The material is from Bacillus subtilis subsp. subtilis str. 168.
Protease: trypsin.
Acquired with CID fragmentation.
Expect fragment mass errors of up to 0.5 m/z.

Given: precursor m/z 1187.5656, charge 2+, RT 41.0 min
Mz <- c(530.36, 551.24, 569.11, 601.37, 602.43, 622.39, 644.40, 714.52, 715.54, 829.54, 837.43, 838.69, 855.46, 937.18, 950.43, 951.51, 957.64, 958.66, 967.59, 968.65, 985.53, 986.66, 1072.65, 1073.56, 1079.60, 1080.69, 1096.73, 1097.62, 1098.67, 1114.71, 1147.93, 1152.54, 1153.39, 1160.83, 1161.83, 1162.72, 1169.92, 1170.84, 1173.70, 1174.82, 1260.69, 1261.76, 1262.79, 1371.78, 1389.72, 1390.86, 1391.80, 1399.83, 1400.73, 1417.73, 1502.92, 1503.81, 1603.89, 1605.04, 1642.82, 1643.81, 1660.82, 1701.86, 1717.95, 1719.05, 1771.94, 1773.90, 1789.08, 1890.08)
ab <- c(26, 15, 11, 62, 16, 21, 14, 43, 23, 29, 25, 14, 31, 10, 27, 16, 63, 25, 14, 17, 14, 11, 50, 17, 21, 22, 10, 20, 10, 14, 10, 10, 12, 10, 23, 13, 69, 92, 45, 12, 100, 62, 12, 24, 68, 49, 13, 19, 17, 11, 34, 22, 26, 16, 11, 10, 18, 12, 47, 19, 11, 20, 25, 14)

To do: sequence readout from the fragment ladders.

In neutral form, the 2+ precursor at m/z 1187.5656 has a mass of 2373.117 Da.

The y ions, taken from the C-terminus, build up from water plus a proton (19.018):
y ion 530.36: +511.34 = residues not identified by this step
y ion 601.37: +71.01 = A
y ion 714.52: +113.15 = L/I
y ion 829.54: +115.02 = D
y ion 957.64: +128.10 = K/Q
y ion 1072.65: +115.01 = D
y ion 1173.70: +101.05 = T
y ion 1260.69: +86.99 = S
y ion 1389.72: +129.03 = E
y ion 1502.92: +113.20 = L/I
y ion 1603.89: +100.97 = T
y ion 1717.95: +114.06 = N
y ion 1789.08: +71.13 = A
y ion 1890.08: +101.00 = T
Interval from the last y ion to the full peptide (MH+): 484.04 = residues not identified by this step

b ladder as read from the N-terminus, with a proton (1.007) as the base:
b ion 985.53: +984.52 = residues not identified by this step
b ion 1114.71: +129.18 = E
b ion 1417.73: +303.02 = a gap, perhaps F + R, or M(+15.99) + R
b ion 1660.82: +243.09 = a gap, perhaps D + K/Q, or E + N, or G + W, or R + S
b ion 1773.90: +113.08 = L/I

Combined: [gap 484.04]TANTLESTD(K/Q)DLA[gap 511.34]. These steps give only the mass of each gap. Read L as L or I.

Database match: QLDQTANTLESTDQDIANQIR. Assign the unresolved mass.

Gap 484.04 -> QLDQ (484.228)
Gap 511.34 -> NQIR (511.287)
Whole peptide: calculated 2373.141 Da, measured 2373.117.

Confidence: near certain
Peak identities:
- y4, 530.36
- y5, 601.37
- y6, 714.52
- y7, 829.54
- y8, 957.64
- y9, 1072.65
- y10, 1173.70
- y11, 1260.69
- y12, 1389.72
- y13, 1502.92
- y14, 1603.89
- y15, 1717.95
- y16, 1789.08
- y17, 1890.08
- b9, 985.53
- b10, 1114.71
- b13, 1417.73
- b15, 1660.82
- b16, 1773.90
- y12-H2O, 1371.78
- y16-NH3, 1771.94
- b8-NH3, 855.46
- b9-H2O, 967.59
- b9-NH3, 968.65
- b10-NH3, 1097.62
- b15-H2O, 1642.82
- y5 isotope, 602.43
- y6 isotope, 715.54
- y8 isotope, 958.66
- b9 isotope, 986.66
- y9 isotope, 1073.56
- b10-NH3 isotope, 1098.67
- y10 isotope, 1174.82
- y11 isotope, 1261.76
- y12 isotope, 1390.86
- y13 isotope, 1503.81
- y14 isotope, 1605.04
- y15 isotope, 1719.05